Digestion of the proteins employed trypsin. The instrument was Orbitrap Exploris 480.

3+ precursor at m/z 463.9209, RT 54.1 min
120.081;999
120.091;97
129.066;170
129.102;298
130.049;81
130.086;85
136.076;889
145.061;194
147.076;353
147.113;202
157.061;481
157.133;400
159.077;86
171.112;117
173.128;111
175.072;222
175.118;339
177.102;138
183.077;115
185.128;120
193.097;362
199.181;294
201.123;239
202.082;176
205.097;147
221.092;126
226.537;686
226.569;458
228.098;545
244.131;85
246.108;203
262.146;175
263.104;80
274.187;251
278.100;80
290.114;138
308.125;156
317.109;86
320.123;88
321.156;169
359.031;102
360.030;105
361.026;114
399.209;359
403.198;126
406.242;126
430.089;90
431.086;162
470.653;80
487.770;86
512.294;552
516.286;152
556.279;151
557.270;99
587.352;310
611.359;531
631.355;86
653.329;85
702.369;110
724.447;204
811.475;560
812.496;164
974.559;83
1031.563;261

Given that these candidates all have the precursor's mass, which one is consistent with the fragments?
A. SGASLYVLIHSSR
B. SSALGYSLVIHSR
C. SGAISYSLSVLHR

Chosen: B (SSALGYSLVIHSR). Matches (b and y ions) = 7 for A, 13 for B and 8 for C.

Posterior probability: 0.99
Peak assignments: y1+ +R at 175.118, y2+ +S at 262.146, y3+ +H at 399.209, y4+ +I at 512.294, y5+ +V at 611.359, y6+ +L at 724.447, y7+ +S at 811.475, y7++ at 406.242, y8++ +Y at 487.770, y9+ +G at 1031.563, y9++ at 516.286, b2+ +SS at 175.072, b3+ +A at 246.108, b2-H2O+ at 157.061, b3-H2O+ at 228.098, a2+ at 147.076, internal AL-CO at 157.133, internal SA at 159.077, internal LG at 171.112, internal SL-CO at 173.128, internal AL at 185.128, internal GY-CO at 193.097, internal SL at 201.123, internal GY at 221.092, internal GYS-H2O at 290.114, internal GYS at 308.125, imm. Y at 136.076